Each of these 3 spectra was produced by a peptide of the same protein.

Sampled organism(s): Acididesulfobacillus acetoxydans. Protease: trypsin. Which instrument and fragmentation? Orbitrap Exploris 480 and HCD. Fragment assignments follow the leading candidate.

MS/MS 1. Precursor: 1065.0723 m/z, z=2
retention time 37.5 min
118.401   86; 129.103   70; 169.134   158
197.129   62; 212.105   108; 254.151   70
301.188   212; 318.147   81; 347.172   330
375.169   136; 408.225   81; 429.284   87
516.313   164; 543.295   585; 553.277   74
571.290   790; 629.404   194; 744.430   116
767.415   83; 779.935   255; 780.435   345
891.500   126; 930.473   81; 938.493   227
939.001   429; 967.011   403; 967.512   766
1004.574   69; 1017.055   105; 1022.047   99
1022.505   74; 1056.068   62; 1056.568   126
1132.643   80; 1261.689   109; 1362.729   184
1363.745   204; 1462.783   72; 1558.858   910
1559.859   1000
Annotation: 301.188 y3 +GPK, 429.284 y4 +K, 516.313 y5 +S, 629.404 y6 +I, 744.430 y7 +D, 891.500 y8 +F, 1004.574 y9 +L, 1132.643 y10 +Q, 1261.689 y11 +E, 1362.729 y12 +T, 1558.858 y14 +PV, 779.935 y14++, 938.493 y17++ +PGY, 967.011 y18++ +G, 197.129 b2 +PV, 254.151 b3 +G, 408.225 b5 +PG, 571.290 b6 +Y, 767.415 b8 +PV, 129.103 y1-H2O, 553.277 b6-H2O, 169.134 a2, 543.295 a6, 1056.068 parent-H2O++, 1056.568 parent-NH3++, 212.105 int(GPG), 318.147 int(PGY), 375.169 int(GPGY), 780.435 y14++ iso1, 939.001 y17++ iso1, 967.512 y18++ iso1, 1559.859 y14 iso1
ID: PVGPGYPVTEQLFDISKGPK
Certainty: confident

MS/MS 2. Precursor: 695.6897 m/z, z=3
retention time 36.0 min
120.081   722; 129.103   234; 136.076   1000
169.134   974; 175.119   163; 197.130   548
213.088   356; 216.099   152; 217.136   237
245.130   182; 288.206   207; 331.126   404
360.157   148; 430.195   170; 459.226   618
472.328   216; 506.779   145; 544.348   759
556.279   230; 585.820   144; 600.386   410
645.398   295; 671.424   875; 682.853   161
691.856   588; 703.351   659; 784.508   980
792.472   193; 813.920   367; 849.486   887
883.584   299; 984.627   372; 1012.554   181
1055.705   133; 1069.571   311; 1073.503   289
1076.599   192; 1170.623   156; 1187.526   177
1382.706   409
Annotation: 544.348 y5, 645.398 y6 +T, 792.472 y7 +F, 849.486 y8 +G, 1012.554 y9 +Y, 506.779 y9++, 1069.571 y10 +G, 1170.623 y11 +T, 585.820 y11++, 1382.706 y13 +PD, 691.856 y13++, 813.920 y15++ +PF, 197.130 b2 +PV, 459.226 b4 +FD, 556.279 b5 +P, 703.351 b6 +F, 1073.503 b10, 129.103 y1-H2O, 682.853 y13-H2O++, 169.134 a2, 213.088 int(DP), 217.136 int(PF-CO), 245.130 int(PF), 360.157 int(FDP), 120.081 immonium F, 136.076 immonium Y
ID: PVFDPFPDTGYGFTPATKK
Certainty: confident

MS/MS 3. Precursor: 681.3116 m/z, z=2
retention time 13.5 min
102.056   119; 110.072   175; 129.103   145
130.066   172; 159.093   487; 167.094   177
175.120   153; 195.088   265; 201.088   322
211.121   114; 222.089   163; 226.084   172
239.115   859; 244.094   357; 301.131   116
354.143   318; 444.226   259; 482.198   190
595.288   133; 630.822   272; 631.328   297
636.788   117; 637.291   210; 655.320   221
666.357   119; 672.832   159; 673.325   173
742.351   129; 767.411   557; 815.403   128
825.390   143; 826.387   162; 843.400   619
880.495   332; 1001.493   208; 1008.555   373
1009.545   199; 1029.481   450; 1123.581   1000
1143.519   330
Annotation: 444.226 b4, 655.320 b6 +PN, 742.351 b7 +S, 843.400 b8 +T, 1029.481 b9 +W, 1143.519 b10 +N, 636.788 b11++ +E, 201.088 y2-H2O, 825.390 b8-H2O, 815.403 a8, 102.056 immonium E, 159.093 immonium W
ID: DTARPNSTWNEA
Certainty: confident

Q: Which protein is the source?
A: Cytochrome-c oxidase (DEACI_0711, A0A8S0WEF1).

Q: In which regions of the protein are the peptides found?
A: PVFDPFPDTGYGFTPATKK (85-103), PVGPGYPVTEQLFDISKGPK (458-477), DTARPNSTWNEA (510-521).

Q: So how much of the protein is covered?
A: 51 of 627 residues covered (8%).